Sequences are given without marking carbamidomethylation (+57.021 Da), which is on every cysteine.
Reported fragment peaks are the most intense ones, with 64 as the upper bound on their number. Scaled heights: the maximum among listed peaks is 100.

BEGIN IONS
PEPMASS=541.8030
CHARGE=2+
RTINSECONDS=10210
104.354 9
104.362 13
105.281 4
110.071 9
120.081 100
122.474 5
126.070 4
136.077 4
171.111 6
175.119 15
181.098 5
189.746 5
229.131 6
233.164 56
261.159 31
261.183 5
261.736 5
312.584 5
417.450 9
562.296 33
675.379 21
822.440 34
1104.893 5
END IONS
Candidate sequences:
1. FLFLSATGAR 90%
Chemical formula: C51H79N13O13; Matched intensity: 76%; Backbone bonds with an ion: 4 of 9; Residues whose order the peaks leave open: F1-L2, S5-A9
Fragment annotation: 175.119 is y1, 562.296 is y6, 675.379 is y7, 822.440 is y8, 261.159 is b2, 229.131 is y2-NH3, 233.164 is a2, 120.081 is imm. F

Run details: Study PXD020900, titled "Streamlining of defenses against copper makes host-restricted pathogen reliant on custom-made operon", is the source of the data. The sample derives from Bordetella bronchiseptica. Conditions of this sample: material: cells; medium: Stainer-Scholte medium. Cleaved with trypsin. The mass spectrometer was Q Exactive.